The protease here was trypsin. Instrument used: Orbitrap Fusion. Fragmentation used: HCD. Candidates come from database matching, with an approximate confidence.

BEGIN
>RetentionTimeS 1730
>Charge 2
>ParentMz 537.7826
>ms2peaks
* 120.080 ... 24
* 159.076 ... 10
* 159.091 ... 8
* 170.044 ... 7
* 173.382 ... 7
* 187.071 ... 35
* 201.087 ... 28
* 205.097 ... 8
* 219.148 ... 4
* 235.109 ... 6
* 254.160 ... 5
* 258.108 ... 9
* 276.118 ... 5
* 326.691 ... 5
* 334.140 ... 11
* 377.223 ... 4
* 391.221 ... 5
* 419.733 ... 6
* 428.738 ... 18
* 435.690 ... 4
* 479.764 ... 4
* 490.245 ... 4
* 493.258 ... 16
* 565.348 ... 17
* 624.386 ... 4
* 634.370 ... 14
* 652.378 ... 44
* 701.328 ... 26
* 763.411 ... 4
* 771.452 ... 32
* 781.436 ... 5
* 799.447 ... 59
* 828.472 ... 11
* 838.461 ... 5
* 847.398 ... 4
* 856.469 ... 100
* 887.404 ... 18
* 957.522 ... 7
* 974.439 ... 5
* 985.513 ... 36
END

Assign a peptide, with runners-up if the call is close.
{"RPPTLSFGEA": "99%"}

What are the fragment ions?
F immonium 120.080
internal GE-CO 159.076
internal GE 187.071
y2-H2O 201.087
internal FG 205.097
internal SF 235.109
b2 254.160
y3-H2O 258.108
y3 276.118
b6++ 326.691
internal FGE 334.140
b7-H2O++ 391.221
b8-H2O++ 419.733
b8++ 428.738
b9++ 493.258
b5 565.348
a6 624.386
b6-H2O 634.370
b6 652.378
a7 771.452
b7-H2O 781.436
b7 799.447
a8 828.472
b8-H2O 838.461
b8 856.469
b9 985.513

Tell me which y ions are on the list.
y3.

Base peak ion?
The annotation at m/z 856.469 is b8, which stands for the first 8 residues (RPPTLSFG), charge 1+.